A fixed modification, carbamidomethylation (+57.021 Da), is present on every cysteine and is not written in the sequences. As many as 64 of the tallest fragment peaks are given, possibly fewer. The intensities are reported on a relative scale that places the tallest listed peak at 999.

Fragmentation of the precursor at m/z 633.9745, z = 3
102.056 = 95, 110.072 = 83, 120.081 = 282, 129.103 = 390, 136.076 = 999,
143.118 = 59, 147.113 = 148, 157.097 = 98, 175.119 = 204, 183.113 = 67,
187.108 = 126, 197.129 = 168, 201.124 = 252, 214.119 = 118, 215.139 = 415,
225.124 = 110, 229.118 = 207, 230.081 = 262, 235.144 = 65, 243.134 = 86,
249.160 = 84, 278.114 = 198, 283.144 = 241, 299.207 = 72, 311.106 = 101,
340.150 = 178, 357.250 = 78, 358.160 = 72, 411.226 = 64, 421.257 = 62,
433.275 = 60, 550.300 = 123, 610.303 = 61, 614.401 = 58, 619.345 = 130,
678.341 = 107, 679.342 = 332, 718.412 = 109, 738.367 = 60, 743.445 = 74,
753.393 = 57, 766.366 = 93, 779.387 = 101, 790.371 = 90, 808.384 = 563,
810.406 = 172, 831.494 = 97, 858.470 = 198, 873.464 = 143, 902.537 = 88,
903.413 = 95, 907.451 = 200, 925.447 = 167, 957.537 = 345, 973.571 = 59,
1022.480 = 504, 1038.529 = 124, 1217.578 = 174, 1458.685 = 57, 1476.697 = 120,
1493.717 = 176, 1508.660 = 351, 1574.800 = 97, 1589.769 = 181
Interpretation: YFIEEEEQKELWEK - 0.60; alternatively LTVSAFTRSPSTDAGDM[+15.9949]K - 0.05; alternatively something else - 0.35
More than one peptide fits the precursor and some of the fragments.
Peak identities under the best match: 136.076 is imm Y | 129.103 is y1-H2O+ | 120.081 is imm F | 283.144 is a2+ | 1589.769 is y12+ | 147.113 is y1+ | 1476.697 is y11+ | 102.056 is imm E | 1458.685 is y11-H2O+

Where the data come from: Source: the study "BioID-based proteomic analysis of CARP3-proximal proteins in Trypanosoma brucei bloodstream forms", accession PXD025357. organism=Trypanosoma brucei. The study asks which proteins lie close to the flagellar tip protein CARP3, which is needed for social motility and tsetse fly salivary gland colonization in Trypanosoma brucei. Experimental condition: material: cells; time: bloodstream form. Peptides were generated by digestion with trypsin. Acquisition instrument: Q Exactive. Note that fragments of known charge are reported as if singly charged.